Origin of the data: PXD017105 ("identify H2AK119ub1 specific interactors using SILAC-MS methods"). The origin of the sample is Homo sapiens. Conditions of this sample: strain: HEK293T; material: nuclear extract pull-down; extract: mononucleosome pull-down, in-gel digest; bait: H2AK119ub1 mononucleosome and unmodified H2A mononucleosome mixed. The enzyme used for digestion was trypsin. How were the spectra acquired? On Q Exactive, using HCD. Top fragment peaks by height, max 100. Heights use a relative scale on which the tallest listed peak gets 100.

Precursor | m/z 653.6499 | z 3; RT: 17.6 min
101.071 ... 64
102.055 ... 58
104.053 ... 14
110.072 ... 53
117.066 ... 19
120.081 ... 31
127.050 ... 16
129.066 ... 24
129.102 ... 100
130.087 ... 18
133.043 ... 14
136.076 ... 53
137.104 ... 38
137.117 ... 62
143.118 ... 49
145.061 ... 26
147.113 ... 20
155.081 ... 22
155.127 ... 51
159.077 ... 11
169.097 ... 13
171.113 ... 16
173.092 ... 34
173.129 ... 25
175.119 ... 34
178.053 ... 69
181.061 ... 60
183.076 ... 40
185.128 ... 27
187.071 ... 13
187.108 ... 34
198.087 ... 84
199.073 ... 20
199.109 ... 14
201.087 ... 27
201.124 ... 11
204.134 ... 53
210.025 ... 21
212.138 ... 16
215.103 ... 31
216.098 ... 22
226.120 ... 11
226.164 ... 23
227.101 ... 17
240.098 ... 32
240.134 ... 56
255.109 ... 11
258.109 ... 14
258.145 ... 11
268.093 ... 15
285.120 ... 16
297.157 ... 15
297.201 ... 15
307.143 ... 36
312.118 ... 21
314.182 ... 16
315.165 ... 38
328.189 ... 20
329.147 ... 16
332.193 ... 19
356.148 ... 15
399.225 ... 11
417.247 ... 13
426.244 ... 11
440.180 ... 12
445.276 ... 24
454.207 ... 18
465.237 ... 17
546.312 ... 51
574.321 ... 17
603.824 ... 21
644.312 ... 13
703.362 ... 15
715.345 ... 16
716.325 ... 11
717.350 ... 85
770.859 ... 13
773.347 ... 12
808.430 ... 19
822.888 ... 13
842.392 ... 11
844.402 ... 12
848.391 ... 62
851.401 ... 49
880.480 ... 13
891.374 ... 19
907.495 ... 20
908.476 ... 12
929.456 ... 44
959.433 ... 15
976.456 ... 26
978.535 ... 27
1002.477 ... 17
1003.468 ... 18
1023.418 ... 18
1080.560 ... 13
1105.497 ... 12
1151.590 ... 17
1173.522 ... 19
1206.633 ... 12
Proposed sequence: no confident match
Neutral mass: 1957.928 Da